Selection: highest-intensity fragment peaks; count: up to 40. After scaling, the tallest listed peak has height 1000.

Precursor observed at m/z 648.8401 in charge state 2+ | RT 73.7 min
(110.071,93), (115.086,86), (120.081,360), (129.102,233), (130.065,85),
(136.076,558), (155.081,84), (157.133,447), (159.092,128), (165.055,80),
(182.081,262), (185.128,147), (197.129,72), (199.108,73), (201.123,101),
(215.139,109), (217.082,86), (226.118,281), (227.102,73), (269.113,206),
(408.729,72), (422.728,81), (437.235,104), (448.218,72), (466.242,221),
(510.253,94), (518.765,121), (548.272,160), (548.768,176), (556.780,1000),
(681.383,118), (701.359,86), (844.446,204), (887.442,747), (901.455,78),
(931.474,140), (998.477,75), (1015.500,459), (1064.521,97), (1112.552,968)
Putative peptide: ALPQWRIYSY, 0.99
Formula: C63H89N15O15 | Monoisotopic mass: 1295.6663 Da | Mass error: -0.5 ppm | Intensity explained: 70% | Bonds covered: 6 of 9 | Measured neutral mass: 1295.666 Da
Fragment annotation:
- 136.08: immonium Y
- 157.13: a2
- 159.09: immonium W
- 182.08: y1
- 185.13: b2
- 226.12: PQ internal
- 269.11: y2
- 548.27: y8-NH3^2+
- 548.77: y8-NH3^2+ isotope
- 556.78: y8^2+
- 681.38: PQWRI internal
- 701.36: y5
- 844.45: PQWRIY internal
- 887.44: y6
- 998.48: y7-NH3
- 1015.50: y7
- 1112.55: y8

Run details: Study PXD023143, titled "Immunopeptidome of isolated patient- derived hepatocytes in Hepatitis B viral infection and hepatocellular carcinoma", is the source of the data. The biological source of the sample is Homo sapiens. Experimental condition: extract: HLA-I bound peptides (immunoprecipitation). Peptides analyzed as is, no protease digest. The spectra come from Orbitrap Fusion Lumos, and fragmentation was by HCD.